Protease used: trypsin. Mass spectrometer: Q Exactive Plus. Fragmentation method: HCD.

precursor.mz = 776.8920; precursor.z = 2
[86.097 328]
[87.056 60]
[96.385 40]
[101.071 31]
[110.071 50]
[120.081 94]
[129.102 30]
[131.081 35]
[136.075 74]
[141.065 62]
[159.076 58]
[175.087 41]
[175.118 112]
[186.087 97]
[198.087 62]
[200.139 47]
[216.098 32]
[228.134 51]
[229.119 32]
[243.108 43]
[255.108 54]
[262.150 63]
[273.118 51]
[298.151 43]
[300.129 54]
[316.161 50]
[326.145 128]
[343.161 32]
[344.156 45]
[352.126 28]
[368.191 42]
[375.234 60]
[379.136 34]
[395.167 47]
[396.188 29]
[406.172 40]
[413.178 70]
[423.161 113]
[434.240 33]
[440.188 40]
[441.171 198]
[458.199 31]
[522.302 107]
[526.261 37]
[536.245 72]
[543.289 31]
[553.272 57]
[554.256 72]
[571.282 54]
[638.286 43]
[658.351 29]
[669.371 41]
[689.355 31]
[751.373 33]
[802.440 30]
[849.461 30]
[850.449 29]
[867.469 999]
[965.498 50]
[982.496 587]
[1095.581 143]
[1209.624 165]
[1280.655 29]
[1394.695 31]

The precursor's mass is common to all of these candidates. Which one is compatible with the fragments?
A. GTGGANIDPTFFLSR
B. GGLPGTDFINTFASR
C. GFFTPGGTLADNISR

Option A, GTGGANIDPTFFLSR. b and y ion matches: 18 for A, 3 for B and 3 for C.

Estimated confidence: confident
Matched peaks:
mz,ion
86.097,imm(L/I)
87.056,imm(N)
120.081,imm(F)
131.081,a2
141.065,b2-H2O
159.076,b2
175.118,y1
186.087,internal-AN
198.087,b3-H2O
200.139,internal-NI-CO
216.098,b3
228.134,internal-NI
229.119,internal-ID
243.108,internal-GAN
255.108,b4-H2O
262.150,y2
273.118,b4
300.129,internal-GGAN
316.161,a5
326.145,b5-H2O
343.161,internal-NID
344.156,b5
375.234,y3
396.188,internal-TFF
434.240,y7^2
440.188,b6-H2O
441.171,b6-NH3
458.199,b6
522.302,y4
543.289,a7
553.272,b7-H2O
554.256,b7-NH3
571.282,b7
669.371,y5
849.461,y7-H2O
850.449,y7-NH3
867.469,y7
982.496,y8
1095.581,y9
1209.624,y10
1280.655,y11
1394.695,y13